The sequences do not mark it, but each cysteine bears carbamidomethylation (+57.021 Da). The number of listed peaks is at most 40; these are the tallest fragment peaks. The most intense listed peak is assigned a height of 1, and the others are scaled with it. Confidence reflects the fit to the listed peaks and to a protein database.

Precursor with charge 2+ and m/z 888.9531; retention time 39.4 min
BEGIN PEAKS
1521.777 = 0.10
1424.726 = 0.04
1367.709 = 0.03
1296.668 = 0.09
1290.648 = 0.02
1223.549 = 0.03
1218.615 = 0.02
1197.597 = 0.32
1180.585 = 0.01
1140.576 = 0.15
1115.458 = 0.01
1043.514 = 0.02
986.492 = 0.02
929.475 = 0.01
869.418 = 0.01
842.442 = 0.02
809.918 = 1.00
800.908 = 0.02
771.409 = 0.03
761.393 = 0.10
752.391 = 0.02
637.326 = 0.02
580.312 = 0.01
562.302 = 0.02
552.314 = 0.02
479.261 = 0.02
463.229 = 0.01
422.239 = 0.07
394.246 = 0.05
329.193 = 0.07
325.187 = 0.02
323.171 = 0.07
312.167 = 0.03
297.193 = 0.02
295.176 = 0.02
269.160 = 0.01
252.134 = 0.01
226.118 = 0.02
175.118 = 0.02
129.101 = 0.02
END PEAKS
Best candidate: SAPPGAVGPGGSAGSGGALPGR 0.99
Theoretical neutral mass: 1775.8915 Da
Error: +0.1 ppm
Intensity explained: 92%
Backbone bonds with an ion: 14 of 21
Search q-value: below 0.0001
From protein: Uncharacterized protein (TGME49_226660, S8F0Z2)
Position in protein: 3502-3523
Observed mass: 1775.892 Da
Residues the ladder does not order: S1-A2, G14-L19, P20-G21
Annotation: 175.118 = y1; 226.118 = internal PGA; 252.134 = internal PPG; 312.167 = y3-NH3; 323.171 = internal APPG; 325.187 = internal PGAV; 329.193 = y3; 422.239 = internal PPGAV; 463.229 = b6-H2O; 479.261 = internal PPGAVG; 552.314 = a7; 562.302 = b7-H2O; 580.312 = b7; 637.326 = b8; 752.391 = y19-H2O^2+; 761.393 = y19^2+; 771.409 = y9; 800.908 = y20-H2O^2+; 809.918 = y20^2+; 842.442 = y10; 929.475 = y11; 986.492 = y12; 1043.514 = y13; 1140.576 = y14; 1180.585 = y15-NH3; 1197.597 = y15; 1296.668 = y16; 1367.709 = y17; 1424.726 = y18; 1521.777 = y19

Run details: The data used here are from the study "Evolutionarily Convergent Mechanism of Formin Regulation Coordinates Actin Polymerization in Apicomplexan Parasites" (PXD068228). The sample originates from Toxoplasma gondii ME49. Sample conditions: strain: ME49; extract: in-gel tryptic digest. Digestion of the proteins employed trypsin. Acquired on Orbitrap Eclipse.